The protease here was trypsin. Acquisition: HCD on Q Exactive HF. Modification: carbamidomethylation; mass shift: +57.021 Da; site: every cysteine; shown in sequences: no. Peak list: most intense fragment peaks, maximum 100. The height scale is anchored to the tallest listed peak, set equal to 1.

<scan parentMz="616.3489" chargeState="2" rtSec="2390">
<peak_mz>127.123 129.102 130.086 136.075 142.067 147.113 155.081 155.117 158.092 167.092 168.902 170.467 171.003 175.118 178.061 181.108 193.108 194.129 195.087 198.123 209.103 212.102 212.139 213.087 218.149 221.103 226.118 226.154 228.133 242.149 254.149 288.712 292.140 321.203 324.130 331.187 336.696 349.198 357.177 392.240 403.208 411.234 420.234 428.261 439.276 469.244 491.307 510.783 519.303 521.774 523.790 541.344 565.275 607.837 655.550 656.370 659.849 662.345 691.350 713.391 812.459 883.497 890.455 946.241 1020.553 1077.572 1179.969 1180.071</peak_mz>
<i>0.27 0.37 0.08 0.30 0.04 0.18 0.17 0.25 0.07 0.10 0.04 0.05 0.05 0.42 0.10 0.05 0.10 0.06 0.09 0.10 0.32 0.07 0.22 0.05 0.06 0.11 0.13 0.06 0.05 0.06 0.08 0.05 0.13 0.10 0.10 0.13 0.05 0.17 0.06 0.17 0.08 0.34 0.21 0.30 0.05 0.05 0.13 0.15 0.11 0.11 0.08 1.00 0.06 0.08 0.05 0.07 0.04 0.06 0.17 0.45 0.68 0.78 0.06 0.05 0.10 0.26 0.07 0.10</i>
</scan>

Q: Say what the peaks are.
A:
m/z 175.118: y1
m/z 428.261: y4
m/z 541.344: y5
m/z 656.370: y6
m/z 713.391: y7
m/z 812.459: y8
m/z 883.497: y9
m/z 1020.553: y10
m/z 510.783: y10^2
m/z 1077.572: y11
m/z 155.117: b1
m/z 212.139: b2
m/z 349.198: b3
m/z 420.234: b4
m/z 519.303: b5
m/z 691.350: b7
m/z 158.092: y1-NH3
m/z 411.234: y4-NH3
m/z 194.129: b2-H2O
m/z 331.187: b3-H2O
m/z 403.208: b4-NH3
m/z 127.123: a1
m/z 321.203: a3
m/z 392.240: a4
m/z 491.307: a5
m/z 607.837: p-NH3^2
m/z 155.081: int PG
m/z 167.092: int GH-CO
m/z 181.108: int HA-CO
m/z 195.087: int GH
m/z 209.103: int HA
m/z 228.133: int AVG
m/z 254.149: int PGV

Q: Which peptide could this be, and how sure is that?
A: [+26.0157]-KGHAVGDIPGVR
Certainty: 90%
Lower-ranked matches: nothing close

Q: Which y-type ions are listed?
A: y1, y4, y5, y6, y7, y8, y9, y10 and y11.